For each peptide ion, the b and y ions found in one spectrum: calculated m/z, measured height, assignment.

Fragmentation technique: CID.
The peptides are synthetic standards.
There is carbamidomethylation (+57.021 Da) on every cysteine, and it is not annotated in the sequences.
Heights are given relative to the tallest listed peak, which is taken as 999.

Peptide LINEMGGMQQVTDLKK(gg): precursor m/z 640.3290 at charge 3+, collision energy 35
227.175	40	b2
341.218	10	b3
389.251	10	y2
470.261	30	b4
502.335	30	y3
537.301	10	y8^2
601.301	70	b5
602.821	70	y9^2
617.362	30	y4
631.332	70	y10^2
659.843	140	y11^2
718.409	90	y5
725.363	140	y12^2
789.884	80	y13^2
817.478	30	y6
829.916	20	b15^2
846.906	999	y14^2
903.448	50	y15^2
945.536	10	y7
1102.502	20	b10

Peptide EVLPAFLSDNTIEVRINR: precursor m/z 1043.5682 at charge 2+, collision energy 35
402.246	84	y3
510.292	28	b5
558.347	802	y4
615.333	56	y10^2
657.415	492	y5
658.849	42	y11^2
715.392	84	y12^2
770.445	169	b7
786.458	70	y6
788.926	127	y13^2
824.444	56	y14^2
842.949	42	b15^2
857.477	70	b8
872.971	788	y15^2
899.542	70	y7
929.513	281	y16^2
956.512	28	b17^2
972.504	197	b9
979.047	886	y17^2
1000.590	169	y8
1086.547	14	b10
1114.633	999	y9
1187.594	42	b11
1229.660	56	y10
1300.678	169	b12
1316.692	70	y11
1429.776	127	y12
1528.789	28	b14
1576.844	28	y13
1684.891	70	b15
1744.934	28	y15
1797.974	28	b16
1912.017	127	b17

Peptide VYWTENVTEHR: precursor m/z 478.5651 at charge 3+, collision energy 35
263.139	110	b2
442.715	20	y7^2
449.218	10	b3
493.239	100	y8^2
542.268	20	y4
586.278	999	y9^2
667.810	110	y10^2

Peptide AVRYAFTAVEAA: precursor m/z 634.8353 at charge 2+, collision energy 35
290.135	70	y3
327.214	30	b3
389.203	50	y4
440.737	40	b8^2
460.240	20	y5
490.277	220	b4
554.793	999	b10^2
561.314	140	b5
590.311	929	b11^2
599.317	50	y11^2
708.383	130	b6
779.393	20	y8
809.430	70	b7
880.468	170	b8
942.457	20	y9
979.536	340	b9
1108.579	130	b10

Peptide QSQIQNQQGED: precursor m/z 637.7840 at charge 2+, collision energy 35
263.087	43	y2
320.109	101	y3
344.156	101	b3
448.167	232	y4
457.241	521	b4
576.226	261	y5
585.299	999	b5
690.269	970	y6
699.342	246	b6
818.328	449	y7
827.401	362	b7
931.412	101	y8
955.459	391	b8
1012.481	87	b9

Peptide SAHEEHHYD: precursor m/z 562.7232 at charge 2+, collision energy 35
286.117	20	y4^2
296.135	20	b3
297.108	80	y2
414.673	200	b7^2
425.178	90	b4
434.167	90	y3
483.689	999	y7^2
496.204	260	b8^2
519.207	60	y8^2
554.221	290	b5
571.226	30	y4
691.279	60	b6
700.269	50	y5
828.338	130	b7
829.311	120	y6
966.370	20	y7

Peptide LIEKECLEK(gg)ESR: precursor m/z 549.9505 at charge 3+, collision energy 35
227.175	60	b2
262.151	50	y2
317.169	10	y4^2
391.194	40	y3
508.260	10	b8^2
518.248	20	y7^2
629.329	20	b9^2
633.331	60	y4
646.817	90	y9^2
693.850	30	b10^2
711.338	999	y10^2
762.374	40	y5
767.880	110	y11^2
773.386	20	b6
886.470	20	b7
1015.513	10	b8

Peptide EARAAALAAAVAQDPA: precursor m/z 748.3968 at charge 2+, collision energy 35
302.135	250	y3
357.188	30	b3
413.233	60	b9^2
430.193	80	y4
448.751	80	b10^2
498.285	150	b11^2
499.262	70	b5
501.230	440	y5
533.804	120	b12^2
570.299	70	b6
597.833	60	b13^2
600.299	240	y6
648.357	50	y14^2
655.347	450	b14^2
671.336	210	y7
683.383	230	b7
683.875	90	y15^2
703.873	100	b15^2
754.421	110	b8
813.410	120	y9
825.458	310	b9
896.495	380	b10
926.494	30	y10
995.563	999	b11
997.531	50	y11
1066.600	210	b12
1194.659	270	b13
1309.686	609	b14

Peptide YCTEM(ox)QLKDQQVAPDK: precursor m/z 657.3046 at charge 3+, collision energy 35
262.140	10	y2
324.101	80	b2
359.193	80	y3
425.149	10	b3
430.230	70	y4
514.772	50	y9^2
529.298	50	y5
571.314	30	y10^2
593.249	30	b9^2
635.344	50	y11^2
708.861	70	y12^2
721.308	40	b11^2
770.842	50	b12^2
773.383	100	y13^2
785.415	20	y7
806.361	60	b13^2
823.906	999	y14^2
829.286	70	b6
854.887	10	b14^2
900.442	30	y8
903.922	160	y15^2
912.401	30	b15^2
942.370	40	b7

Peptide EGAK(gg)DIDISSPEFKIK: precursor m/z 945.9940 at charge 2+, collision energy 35
388.292	80	y3
468.263	20	y8^2
500.246	90	b4
522.254	50	b9^2
535.360	300	y4
582.319	10	y10^2
614.296	30	b11^2
615.273	210	b5
638.861	30	y11^2
664.403	60	y5
678.818	10	b12^2
696.374	30	y12^2
728.357	200	b6
752.352	20	b13^2
761.456	709	y6
816.399	60	b14^2
817.443	340	y13^2
843.384	400	b7
848.488	519	y7
852.962	240	y14^2
872.941	250	b15^2
881.473	240	y15^2
935.520	569	y8
956.468	130	b8
1043.500	130	b9
1048.604	999	y9
1130.532	180	b10
1163.631	789	y10
1227.585	10	b11
1276.715	549	y11
1356.628	90	b12
1391.742	440	y12
1503.696	60	b13
1631.791	40	b14
1633.880	20	y13
1744.875	20	b15

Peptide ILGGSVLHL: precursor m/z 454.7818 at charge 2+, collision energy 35
227.175	290	b2
269.161	20	y2
284.197	20	b3
382.245	20	y3
389.235	40	b8^2
398.240	50	y8^2
481.313	20	y4
568.345	20	y5
625.367	40	y6
682.388	999	y7
795.472	80	y8

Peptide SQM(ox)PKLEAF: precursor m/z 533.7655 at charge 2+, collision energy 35
166.086	320	y1
216.098	559	b2
237.123	320	y2
363.133	340	b3
366.166	30	y3
415.707	40	b7^2
426.220	160	y7^2
451.226	739	b8^2
460.186	50	b4
479.250	30	y4
490.250	50	y8^2
588.281	30	b5
607.345	30	y5
701.365	110	b6
704.398	999	y6
830.408	539	b7
851.433	859	y7
901.445	849	b8

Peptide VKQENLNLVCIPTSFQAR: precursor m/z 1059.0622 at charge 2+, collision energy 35
356.229	10	b3
374.215	10	y3
485.272	10	b4
521.283	30	y4
599.315	20	b5
608.315	30	y5
709.363	20	y6
712.399	70	b6
806.416	999	y7
826.442	30	b7
919.500	170	y8
936.488	40	b16^2
939.526	90	b8
945.481	20	y16^2
1009.528	50	y17^2
1038.594	170	b9
1079.530	559	y9
1178.599	340	y10
1198.625	70	b10
1291.683	140	y11
1311.709	370	b11
1405.726	210	y12
1408.762	10	b12
1509.809	10	b13
1518.810	60	y13
1596.841	10	b14
1632.853	60	y14
1743.910	20	b15
1761.895	30	y15
1889.954	10	y16
1943.005	10	b17

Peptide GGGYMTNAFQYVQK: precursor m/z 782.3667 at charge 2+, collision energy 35
275.171	108	y2
335.135	77	b4
374.240	230	y3
466.175	169	b5
499.259	15	y8^2
537.303	784	y4
549.783	92	y9^2
567.223	123	b6
615.303	61	y10^2
665.362	584	y5
681.266	108	b7
696.834	323	y11^2
725.345	123	y12^2
752.303	277	b8
753.856	907	y13^2
812.430	999	y6
883.467	584	y7
899.372	169	b9
997.510	722	y8
1027.430	323	b10
1098.558	968	y9
1190.494	230	b11
1229.598	384	y10
1289.562	292	b12
1417.620	230	b13